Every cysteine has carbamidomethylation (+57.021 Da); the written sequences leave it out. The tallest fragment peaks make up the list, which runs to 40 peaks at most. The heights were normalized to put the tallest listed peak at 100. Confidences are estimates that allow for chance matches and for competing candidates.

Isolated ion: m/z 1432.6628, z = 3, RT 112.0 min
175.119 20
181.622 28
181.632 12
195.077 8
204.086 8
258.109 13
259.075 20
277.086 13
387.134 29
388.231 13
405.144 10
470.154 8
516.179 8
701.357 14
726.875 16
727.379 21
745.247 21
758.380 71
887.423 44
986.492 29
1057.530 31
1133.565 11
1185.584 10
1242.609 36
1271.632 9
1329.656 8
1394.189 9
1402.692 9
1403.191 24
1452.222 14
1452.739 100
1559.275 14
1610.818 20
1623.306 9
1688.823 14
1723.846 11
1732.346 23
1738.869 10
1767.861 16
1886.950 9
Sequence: EM[Oxidation]QENDASMQNVVFDYLHATAFQGTPLGQAVEGPSENVR
Reliability: 0.90
Chemical formula: C183H279N51O65S2
Calculated monoisotopic mass: 4294.9536 Da
Matched intensity: 78%
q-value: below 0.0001
Observed mass: 4294.967 Da
Labelled peaks:
175.119 20 y1
181.622 28 ?
181.632 12 ?
195.077 8 ?
204.086 8 ?
258.109 13 internal QE
259.075 20 b2-H2O
277.086 13 b2
387.134 29 b3-H2O
388.231 13 y3
405.144 10 b3
470.154 8 ?
516.179 8 b4-H2O
701.357 14 y6
726.875 16 y14^2
727.379 21 y14^2+i
745.247 21 b6-H2O
758.380 71 y7
887.423 44 y8
986.492 29 y9
1057.530 31 y10
1133.565 11 y22^2
1185.584 10 y11
1242.609 36 y12
1271.632 9 y24^2
1329.656 8 ?
1394.189 9 ?
1402.692 9 y26^2
1403.191 24 y26^2+i
1452.222 14 y27^2
1452.739 100 y14
1559.275 14 ?
1610.818 20 y16
1623.306 9 ?
1688.823 14 ?
1723.846 11 ?
1732.346 23 ?
1738.869 10 y17
1767.861 16 ?
1886.950 9 ?

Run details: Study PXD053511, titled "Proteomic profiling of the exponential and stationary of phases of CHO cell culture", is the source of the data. Sample origin: Cricetulus griseus. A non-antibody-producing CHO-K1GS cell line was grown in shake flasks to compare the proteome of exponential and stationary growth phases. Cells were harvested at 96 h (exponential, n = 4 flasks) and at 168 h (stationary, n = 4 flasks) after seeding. Enzyme used for proteolysis: trypsin. Note that the data were acquired on Orbitrap Eclipse with HCD fragmentation.